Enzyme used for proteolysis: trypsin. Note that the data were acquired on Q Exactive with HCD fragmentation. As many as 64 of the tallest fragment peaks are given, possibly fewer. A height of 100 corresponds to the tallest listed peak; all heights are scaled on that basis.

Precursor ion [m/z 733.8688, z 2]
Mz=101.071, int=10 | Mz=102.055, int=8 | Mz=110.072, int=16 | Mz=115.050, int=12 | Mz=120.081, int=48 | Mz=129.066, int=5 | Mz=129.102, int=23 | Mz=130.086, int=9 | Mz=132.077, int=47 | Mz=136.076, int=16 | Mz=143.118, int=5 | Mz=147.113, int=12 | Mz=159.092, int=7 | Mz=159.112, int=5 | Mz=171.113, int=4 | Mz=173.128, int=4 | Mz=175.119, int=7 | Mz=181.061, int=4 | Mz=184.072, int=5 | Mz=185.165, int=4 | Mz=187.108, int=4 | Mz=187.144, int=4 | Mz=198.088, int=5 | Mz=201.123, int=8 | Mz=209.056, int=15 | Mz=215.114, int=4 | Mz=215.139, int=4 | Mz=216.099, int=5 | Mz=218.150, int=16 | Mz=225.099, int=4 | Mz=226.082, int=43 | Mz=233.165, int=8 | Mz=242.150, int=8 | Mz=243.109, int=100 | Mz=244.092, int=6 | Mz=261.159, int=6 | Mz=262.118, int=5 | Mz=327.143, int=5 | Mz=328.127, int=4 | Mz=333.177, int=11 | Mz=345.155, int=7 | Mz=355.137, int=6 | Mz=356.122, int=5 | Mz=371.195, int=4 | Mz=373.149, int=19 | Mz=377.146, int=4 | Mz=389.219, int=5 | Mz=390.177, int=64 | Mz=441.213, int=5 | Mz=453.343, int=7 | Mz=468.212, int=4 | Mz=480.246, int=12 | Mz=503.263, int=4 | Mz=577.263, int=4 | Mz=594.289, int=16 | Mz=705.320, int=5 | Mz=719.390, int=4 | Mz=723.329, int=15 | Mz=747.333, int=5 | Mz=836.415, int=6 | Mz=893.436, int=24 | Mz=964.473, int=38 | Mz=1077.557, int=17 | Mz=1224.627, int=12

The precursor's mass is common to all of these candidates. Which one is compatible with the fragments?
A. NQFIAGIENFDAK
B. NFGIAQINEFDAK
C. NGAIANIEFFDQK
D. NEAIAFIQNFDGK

A (NQFIAGIENFDAK).

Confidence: 0.99
Assignments:
| m/z | ion |
|---|---|
| 243.11 | b2 |
| 390.18 | b3 |
| 120.08 | imm F |
| 226.08 | b2-NH3 |
| 964.47 | y9 |
| 893.44 | y8 |
| 129.10 | y1-H2O |
| 373.15 | b3-NH3 |
| 1077.56 | y10 |
| 218.15 | y2 |
| 594.29 | y5 |
| 723.33 | y6 |
| 147.11 | y1 |
| 1224.63 | y11 |
| 480.25 | y4 |
| 333.18 | y3 |
| 101.07 | imm Q |
| 130.09 | y1-NH3 |
| 233.17 | int(FI-CO) |
| 201.12 | y2-NH3 |
| 242.15 | int(IAG) |
| 102.06 | imm E |
| 244.09 | int(EN) |
| 261.16 | int(FI) |
| 836.42 | y7 |
| 262.12 | int(NF) |
| 143.12 | int(GI-CO) |
| 216.10 | int(EN-CO) |
| 129.07 | int(AG) |
| 389.22 | int(QFI) |
| 705.32 | y6-H2O |
| 171.11 | int(GI) |
| 371.20 | int(AGIE) |
| 215.11 | a2 |
| 225.10 | b2-H2O |
| 577.26 | y5-NH3 |
| 503.26 | b4 |
| 377.15 | int(NFD) |